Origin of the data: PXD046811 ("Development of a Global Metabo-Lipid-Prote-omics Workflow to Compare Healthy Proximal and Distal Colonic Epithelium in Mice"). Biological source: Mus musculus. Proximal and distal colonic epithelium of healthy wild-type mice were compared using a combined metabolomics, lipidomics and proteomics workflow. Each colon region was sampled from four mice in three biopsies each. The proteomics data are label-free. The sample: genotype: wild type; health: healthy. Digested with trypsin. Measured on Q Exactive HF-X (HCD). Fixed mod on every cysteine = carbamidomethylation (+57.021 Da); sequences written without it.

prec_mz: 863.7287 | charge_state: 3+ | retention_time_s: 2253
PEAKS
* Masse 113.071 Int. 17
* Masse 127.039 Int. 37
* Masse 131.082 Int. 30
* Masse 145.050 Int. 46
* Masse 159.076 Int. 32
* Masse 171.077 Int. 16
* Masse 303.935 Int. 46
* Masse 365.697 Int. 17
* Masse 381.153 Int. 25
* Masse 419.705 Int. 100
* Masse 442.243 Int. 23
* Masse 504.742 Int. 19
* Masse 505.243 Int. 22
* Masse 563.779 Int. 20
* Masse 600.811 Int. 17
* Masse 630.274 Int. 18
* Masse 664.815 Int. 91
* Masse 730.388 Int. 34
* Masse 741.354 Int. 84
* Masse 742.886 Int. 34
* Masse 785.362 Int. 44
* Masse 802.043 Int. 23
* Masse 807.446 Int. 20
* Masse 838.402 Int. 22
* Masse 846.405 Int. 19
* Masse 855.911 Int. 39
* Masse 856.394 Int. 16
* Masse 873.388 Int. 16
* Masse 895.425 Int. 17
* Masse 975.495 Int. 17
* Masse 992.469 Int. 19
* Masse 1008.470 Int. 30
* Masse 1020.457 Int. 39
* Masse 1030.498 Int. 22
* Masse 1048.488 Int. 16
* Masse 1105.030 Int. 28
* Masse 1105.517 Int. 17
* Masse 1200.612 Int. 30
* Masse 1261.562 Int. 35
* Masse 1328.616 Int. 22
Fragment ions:
159.076 a2+
365.697 y7++
381.153 b4+
664.815 y13++
730.388 y7+
785.362 y16++
873.388 b10+
1020.457 b11+
1030.498 y10+
1105.030 y23++
1261.562 b14+
1328.616 y13+
Matches:
#1 GEHGPP[Oxidation]GPAGFP[Oxidation]GAP[Oxidation]GQNGEP[Oxidation]GAKGER: long shot, 30%
#2 GEHGP[Oxidation]PGPAGFP[Oxidation]GAP[Oxidation]GQNGEP[Oxidation]GAKGER: long shot, 10%
The peaks do not settle the modification site.